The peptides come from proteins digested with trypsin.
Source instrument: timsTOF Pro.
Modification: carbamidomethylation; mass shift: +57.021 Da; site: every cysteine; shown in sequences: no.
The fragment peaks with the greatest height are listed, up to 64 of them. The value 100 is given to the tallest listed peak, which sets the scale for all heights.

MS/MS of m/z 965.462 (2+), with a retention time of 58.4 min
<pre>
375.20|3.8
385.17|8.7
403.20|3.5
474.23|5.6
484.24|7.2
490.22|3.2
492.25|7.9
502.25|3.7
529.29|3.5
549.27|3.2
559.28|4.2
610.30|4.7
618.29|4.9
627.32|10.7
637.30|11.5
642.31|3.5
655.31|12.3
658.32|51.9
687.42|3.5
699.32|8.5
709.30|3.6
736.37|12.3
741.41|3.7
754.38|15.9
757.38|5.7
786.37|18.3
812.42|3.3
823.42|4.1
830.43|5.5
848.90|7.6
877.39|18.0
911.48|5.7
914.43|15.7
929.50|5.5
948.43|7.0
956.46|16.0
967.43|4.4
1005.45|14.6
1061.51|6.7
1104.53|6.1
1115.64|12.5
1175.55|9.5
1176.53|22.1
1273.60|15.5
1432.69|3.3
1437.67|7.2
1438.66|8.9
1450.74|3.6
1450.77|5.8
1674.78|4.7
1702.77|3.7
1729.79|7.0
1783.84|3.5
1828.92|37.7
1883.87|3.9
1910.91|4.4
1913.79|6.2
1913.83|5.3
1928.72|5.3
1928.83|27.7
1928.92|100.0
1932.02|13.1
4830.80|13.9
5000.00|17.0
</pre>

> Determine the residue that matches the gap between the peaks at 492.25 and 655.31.
The gap amounts to 163.06; the matching residue is tyrosine (Y) at residue mass 163.06.

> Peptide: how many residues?
17 residues.

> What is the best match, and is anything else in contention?
SLGYAYVDFQQPADAER, almost certain, 98%

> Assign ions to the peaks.
y_3: 375.20
b_4-H2O: 403.20
b_5-H2O: 474.23
y_4: 490.22
b_5: 492.25
a_6: 627.32
b_6-H2O: 637.30
b_6: 655.31
y_6: 658.32
b_7-H2O: 736.37
b_7: 754.38
y_7: 786.37
y_8: 914.43
parent-H2O^2+: 956.46
y_9: 1061.51
y_10: 1176.53
y_12: 1438.66
y_15: 1729.79

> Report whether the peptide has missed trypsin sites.
No missed sites.

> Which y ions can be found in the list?
y3, y4, y6, y7, y8, y9, y10, y12 and y15.

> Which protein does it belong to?
Polyadenylate-binding protein (BJG266_LOCUS32933, A0A815L551, Adineta steineri), residues 41 to 57.